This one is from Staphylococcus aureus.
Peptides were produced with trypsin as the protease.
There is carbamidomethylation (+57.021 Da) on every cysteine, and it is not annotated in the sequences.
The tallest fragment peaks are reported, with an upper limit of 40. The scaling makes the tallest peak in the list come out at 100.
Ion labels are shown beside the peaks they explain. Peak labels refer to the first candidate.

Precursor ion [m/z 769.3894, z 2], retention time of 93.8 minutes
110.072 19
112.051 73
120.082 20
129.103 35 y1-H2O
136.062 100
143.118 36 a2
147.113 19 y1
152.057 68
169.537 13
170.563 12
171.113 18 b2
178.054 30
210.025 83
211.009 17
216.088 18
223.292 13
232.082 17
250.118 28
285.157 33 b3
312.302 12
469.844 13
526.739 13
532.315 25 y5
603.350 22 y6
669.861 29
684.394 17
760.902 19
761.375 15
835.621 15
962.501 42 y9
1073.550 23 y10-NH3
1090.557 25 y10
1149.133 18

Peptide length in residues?
Number of residues: 14.

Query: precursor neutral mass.
(m/z − 1.00728) × 2 = 1536.764 Da.

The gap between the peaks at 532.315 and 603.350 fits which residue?
A difference of 71.035 is observed; it matches alanine (A), residue mass 71.037.

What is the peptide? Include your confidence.
GINYQMEVASAQVK (0.99)

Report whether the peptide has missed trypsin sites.
Missed sites: 0.